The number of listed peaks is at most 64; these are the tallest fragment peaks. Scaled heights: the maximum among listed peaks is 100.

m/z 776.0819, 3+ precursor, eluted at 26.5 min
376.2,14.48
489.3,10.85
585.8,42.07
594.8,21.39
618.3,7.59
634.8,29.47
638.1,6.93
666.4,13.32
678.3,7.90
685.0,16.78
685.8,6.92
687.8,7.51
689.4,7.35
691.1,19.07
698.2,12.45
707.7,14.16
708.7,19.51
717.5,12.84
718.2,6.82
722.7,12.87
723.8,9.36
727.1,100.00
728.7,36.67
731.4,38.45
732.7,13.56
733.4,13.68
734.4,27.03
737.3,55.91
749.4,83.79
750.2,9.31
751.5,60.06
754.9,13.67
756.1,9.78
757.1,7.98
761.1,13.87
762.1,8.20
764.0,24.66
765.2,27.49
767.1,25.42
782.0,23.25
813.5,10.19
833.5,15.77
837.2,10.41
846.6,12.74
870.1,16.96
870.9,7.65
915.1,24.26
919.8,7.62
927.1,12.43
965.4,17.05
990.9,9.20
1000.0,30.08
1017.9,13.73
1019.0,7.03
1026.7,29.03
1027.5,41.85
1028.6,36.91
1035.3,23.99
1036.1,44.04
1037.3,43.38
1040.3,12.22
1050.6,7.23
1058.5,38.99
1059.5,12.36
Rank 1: [TMT6plex]-S[Phospho]THEFK[TMT6plex]PQSGAEIK[TMT6plex] - leaning; else [TMT6plex]-ST[Phospho]HEFK[TMT6plex]PQSGAEIK[TMT6plex] - doubtful
Peak identities under the best match: y2 = 489.3, y4 = 689.4, y8 = 1058.5, y9++ = 708.7, y12++ = 915.1, y13++ = 965.4, b4 = 764.0, b12++ = 919.8, b6-H3PO4++ = 585.8, b8-H3PO4++ = 698.2, b12-H3PO4++ = 870.1, y8 isotope = 1059.5

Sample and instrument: Source organism: Homo sapiens. The peptides come from proteins digested with trypsin. Mass spectrometer Orbitrap Fusion Lumos, fragmentation CID. Expect fragment mass errors of up to 0.5 m/z.